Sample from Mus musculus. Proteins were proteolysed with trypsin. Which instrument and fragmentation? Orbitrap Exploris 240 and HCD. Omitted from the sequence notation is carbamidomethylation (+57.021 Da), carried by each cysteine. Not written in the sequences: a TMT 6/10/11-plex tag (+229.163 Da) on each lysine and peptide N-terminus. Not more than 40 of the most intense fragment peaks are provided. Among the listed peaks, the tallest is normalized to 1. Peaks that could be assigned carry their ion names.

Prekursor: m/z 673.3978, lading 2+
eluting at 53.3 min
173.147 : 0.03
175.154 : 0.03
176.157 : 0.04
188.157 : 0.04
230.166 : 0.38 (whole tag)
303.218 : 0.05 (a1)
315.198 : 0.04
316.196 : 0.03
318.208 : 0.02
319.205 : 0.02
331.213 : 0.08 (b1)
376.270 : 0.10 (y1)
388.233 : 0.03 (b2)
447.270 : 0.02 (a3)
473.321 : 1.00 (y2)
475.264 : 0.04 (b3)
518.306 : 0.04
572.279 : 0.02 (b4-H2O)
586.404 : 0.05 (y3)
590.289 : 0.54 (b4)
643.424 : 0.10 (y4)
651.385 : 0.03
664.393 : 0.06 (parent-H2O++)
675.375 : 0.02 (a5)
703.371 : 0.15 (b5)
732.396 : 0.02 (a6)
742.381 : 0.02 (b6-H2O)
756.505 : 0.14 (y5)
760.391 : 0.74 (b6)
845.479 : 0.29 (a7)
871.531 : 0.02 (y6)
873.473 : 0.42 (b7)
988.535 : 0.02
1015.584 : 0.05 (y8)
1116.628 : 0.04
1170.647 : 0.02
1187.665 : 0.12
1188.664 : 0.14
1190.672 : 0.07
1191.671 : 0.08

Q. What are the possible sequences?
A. TGSDLGIPK, secure

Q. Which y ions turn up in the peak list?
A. y1, y2, y3, y4, y5, y6 and y8.

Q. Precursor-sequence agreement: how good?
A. A theoretical m/z of 673.4082 puts the error at -15.5 ppm.

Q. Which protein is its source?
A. Reticulon-3 (Rtn3, Q9ES97), residues 732 to 740.

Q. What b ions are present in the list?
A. b1, b2, b3, b4, b5, b6 and b7.